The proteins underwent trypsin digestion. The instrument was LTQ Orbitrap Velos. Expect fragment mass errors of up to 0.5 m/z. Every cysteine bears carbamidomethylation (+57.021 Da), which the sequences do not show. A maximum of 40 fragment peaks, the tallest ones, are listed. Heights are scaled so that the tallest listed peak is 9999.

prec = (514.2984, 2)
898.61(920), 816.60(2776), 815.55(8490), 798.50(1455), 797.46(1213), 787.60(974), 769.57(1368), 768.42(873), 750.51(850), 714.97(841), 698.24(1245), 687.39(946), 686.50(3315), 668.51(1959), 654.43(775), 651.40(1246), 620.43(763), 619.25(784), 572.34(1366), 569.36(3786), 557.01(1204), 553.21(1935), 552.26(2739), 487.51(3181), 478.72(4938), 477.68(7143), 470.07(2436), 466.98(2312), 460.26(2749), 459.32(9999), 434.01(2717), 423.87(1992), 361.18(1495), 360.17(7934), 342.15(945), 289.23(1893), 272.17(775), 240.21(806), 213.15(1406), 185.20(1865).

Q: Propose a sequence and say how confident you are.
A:
1. LVENLVANR, probability 99%

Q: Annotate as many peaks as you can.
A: {"y_2": 289.23, "y_3": 360.17, "y_4": 459.32, "y_5": 572.34, "y_6": 686.50, "y_7": 815.55, "b_2": 213.15, "b_5": 569.36, "b_6": 668.51, "y_2-NH3": 272.17, "y_7-H2O": 797.46, "y_7-NH3": 798.50, "b_5-NH3": 552.26, "b_6-NH3": 651.40, "a_2": 185.20, "b_3 or y_3-H2O": 342.15, "y_3 iso1": 361.18, "y_4 iso1": 460.26, "y_6 iso1": 687.39, "y_7 iso1": 816.60}

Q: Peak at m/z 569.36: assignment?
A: The ion observed at m/z 569.36 is b_5. It represents the first 5 residues (LVENL), charge 1+.